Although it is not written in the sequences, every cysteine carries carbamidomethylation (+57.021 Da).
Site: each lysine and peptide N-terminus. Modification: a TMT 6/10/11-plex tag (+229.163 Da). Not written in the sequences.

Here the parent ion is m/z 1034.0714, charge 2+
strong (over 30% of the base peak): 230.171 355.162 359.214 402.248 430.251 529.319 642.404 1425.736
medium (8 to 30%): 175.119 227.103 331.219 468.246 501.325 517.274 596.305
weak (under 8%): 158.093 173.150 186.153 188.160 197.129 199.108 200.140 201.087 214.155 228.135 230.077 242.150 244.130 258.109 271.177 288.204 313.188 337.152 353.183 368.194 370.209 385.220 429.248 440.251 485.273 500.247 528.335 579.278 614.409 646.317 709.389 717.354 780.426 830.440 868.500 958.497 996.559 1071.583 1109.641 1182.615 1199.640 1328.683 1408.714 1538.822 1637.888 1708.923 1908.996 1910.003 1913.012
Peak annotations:
- y1, 175.119
- y2, 288.204
- y3, 402.248
- y4, 517.274
- y5, 646.317
- y6, 717.354
- y7, 830.440
- y8, 958.497
- y9, 1071.583
- y10, 1199.640
- y11, 1328.683
- y12, 1425.736
- y13, 1538.822
- y14, 1637.888
- y15, 1708.923
- b1, 359.214
- b2, 430.251
- b3, 529.319
- b4, 642.404
- b6, 868.500
- b7, 996.559
- b8, 1109.641
- y1-NH3, 158.093
- y2-NH3, 271.177
- y3-NH3, 385.220
- y4-NH3, 500.247
- y10-NH3, 1182.615
- y12-NH3, 1408.714
- a1, 331.219
- a3, 501.325
- a4, 614.409
- int PE-CO, 199.108
- int NL-CO, 200.140
- int AE, 201.087
- int QL-CO, 214.155
- int PE, 227.103
- int NL, 228.135
- int DN, 230.077
- int QL, 242.150
- int EQ, 258.109
- int QIA, 313.188
- int PEQ-H2O, 337.152
- int PEQ, 355.162
- int QLQ, 370.209
- int IPEQ, 468.246
- int PEQLQ, 596.305
- int PEQLQI, 709.389
- intact tag, 230.171
Sequence: EAVIPEQLQIAEDNLR
Posterior probability: 99%
Close rivals: n/a
PTMs: only the fixed ones | Elemental formula: C87[13C]4H152N23[15N]O30 | Precursor mass error: +3.5 ppm | Share of listed intensity explained: 93% | Bond coverage: 15 of 15 | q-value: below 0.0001 | Precursor neutral mass: 2066.128 Da | Residues the ladder does not order: none

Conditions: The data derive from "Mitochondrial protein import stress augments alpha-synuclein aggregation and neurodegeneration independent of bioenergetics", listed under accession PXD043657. The sample is from Mus musculus. Sample details: material: spinal cord, Triton X-100 insoluble fraction; extract: 0.5% Triton X-100 insoluble fraction. Protease: trypsin. Run on Orbitrap Fusion Lumos.